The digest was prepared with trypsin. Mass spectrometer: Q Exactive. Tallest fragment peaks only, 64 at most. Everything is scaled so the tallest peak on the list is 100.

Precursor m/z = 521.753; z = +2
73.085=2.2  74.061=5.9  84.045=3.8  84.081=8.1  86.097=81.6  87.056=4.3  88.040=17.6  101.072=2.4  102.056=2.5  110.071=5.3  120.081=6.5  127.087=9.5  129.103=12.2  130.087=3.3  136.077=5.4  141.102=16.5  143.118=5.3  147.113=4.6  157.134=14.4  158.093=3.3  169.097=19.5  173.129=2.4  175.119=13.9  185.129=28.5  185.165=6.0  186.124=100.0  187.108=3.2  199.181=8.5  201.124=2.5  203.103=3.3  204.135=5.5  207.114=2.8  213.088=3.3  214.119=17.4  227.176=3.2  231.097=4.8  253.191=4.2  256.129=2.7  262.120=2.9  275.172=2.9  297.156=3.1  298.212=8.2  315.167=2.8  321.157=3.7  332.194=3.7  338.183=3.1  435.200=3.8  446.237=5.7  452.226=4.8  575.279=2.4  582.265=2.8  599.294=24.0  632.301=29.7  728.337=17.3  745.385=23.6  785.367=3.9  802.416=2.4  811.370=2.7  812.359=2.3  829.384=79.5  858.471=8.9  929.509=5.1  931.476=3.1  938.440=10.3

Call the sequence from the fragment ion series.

The precursor has m/z 521.753 and charge 2+, which gives a neutral mass of 1041.491 Da.

y series, C-terminal end first, starting from the mass of water plus a proton (19.018):
y1 175.119: +156.101 = R
y2 338.183: +163.064 = Y
y3 452.226: +114.043 = N
y4 599.294: +147.068 = F
y5 728.337: +129.043 = E
y6 829.384: +101.047 = T
The last y ion falls 213.11 short of MH+, which corresponds to maybe G + R, or N + V; order not shown

b ladder, starting at 1.007 for a proton, read from the N-terminus:
b2 214.119: +213.112 = maybe G + R, or N + V; order not shown
b3 315.167: +101.048 = T

Putting the steps together: [gap 213.112]TEFNYR. This is not a full sequence.

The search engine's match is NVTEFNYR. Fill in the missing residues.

- NV: calculated 213.111, observed 213.112
Peptide mass: 1041.488 Da (calculated).

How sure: 99%
Fragment annotation: 175.119 = y1 | 338.183 = y2 | 452.226 = y3 | 599.294 = y4 | 728.337 = y5 | 829.384 = y6 | 214.119 = b2 | 315.167 = b3 | 158.093 = y1-NH3 | 321.157 = y2-NH3 | 435.200 = y3-NH3 | 582.265 = y4-NH3 | 811.370 = y6-H2O | 812.359 = y6-NH3 | 297.156 = b3-H2O | 87.056 = a1 | 186.124 = a2 | 173.129 = int(VT-CO) | 201.124 = int(VT) | 203.103 = int(TE-CO) | 213.088 = int(TE-H2O) | 231.097 = int(TE) | 262.120 = int(FN) | 74.061 = imm. T | 84.045 = imm. E-H2O | 102.056 = imm. E | 120.081 = imm. F | 136.077 = imm. Y